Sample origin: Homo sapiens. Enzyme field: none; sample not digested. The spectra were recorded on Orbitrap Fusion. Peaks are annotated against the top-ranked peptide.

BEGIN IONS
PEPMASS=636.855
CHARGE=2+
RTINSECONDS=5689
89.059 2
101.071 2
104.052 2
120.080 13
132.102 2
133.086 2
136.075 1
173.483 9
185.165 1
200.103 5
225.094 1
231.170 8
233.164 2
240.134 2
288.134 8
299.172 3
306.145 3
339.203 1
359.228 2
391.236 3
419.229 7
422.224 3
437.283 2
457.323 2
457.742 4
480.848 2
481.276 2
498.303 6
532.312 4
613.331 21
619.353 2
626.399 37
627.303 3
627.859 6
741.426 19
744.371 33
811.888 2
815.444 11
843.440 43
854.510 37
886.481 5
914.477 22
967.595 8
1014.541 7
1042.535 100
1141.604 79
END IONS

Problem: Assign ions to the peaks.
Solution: 101.071 is Q immonium, 104.052 is M immonium, 132.102 is y1, 200.103 is int(AQ), 231.170 is y2, 299.172 is int(VAQ), 359.228 is y3, 422.224 is b7++, 457.742 is b8++, 481.276 is b4-NH3, 498.303 is b4, 613.331 is b5, 744.371 is b6, 815.444 is a7, 843.440 is b7, 886.481 is a8, 914.477 is b8, 1014.541 is a9, 1042.535 is b9, 1141.604 is b10

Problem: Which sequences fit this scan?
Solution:
* RLIDDMVAQVL (confidence 0.99)

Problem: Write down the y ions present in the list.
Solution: y1, y2 and y3.